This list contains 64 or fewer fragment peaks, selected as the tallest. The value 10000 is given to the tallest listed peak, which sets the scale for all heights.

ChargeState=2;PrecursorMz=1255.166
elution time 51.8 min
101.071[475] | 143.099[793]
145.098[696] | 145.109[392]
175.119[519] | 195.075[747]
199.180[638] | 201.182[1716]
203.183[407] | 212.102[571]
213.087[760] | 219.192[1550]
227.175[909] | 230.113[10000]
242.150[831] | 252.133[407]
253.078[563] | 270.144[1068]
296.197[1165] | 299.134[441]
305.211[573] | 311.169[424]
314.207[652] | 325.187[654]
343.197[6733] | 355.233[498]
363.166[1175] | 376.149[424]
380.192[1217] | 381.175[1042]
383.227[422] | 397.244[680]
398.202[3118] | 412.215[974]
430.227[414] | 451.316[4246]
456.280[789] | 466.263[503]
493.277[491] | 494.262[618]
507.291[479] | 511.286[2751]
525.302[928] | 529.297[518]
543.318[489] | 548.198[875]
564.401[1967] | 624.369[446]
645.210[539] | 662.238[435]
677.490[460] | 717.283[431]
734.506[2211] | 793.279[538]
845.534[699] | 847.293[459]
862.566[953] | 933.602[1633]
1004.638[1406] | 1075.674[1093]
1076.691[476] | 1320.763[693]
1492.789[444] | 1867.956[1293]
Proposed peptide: TQLLSVPDYGDNMAAAQGLLK(itraq8) 99%
PTMs: an iTRAQ 8-plex tag on K21
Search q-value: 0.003
Source protein: Spectrin alpha chain (C7M84_018870, A0A3R7LUE4)
Annotation: [(230.113, "b_2"), (343.197, "b_3"), (451.316, "y_1"), (734.506, "y_4"), (564.401, "y_2"), (933.602, "y_6"), (1004.638, "y_7"), (1867.956, "y_15"), (296.197, "int LLS-H2O"), (1075.674, "y_8"), (862.566, "y_5"), (525.302, "b_5-H2O"), (227.175, "int LL"), (548.198, "int PDYGD"), (242.150, "int QL"), (456.280, "b_4"), (213.087, "b_2-NH3"), (845.534, "y_5-NH3"), (1320.763, "y_10"), (397.244, "int LSVP"), (325.187, "b_3-H2O"), (314.207, "int LLS"), (199.180, "int LL-CO"), (305.211, "tag ion"), (212.102, "b_2-H2O"), (355.233, "int QLL"), (543.318, "b_5"), (101.071, "imm. Q"), (677.490, "y_3"), (624.369, "b_6-H2O"), (662.238, "int PDYGDN"), (376.149, "int PDY")]

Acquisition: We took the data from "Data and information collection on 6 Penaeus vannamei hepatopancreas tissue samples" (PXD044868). The specimen is from Penaeus vannamei. Conditions of this sample: material: hepatopancreas; treatment: white spot syndrome virus infection; time: 12 h post infection. Cleaved with trypsin. The mass spectrometer was Q Exactive HF.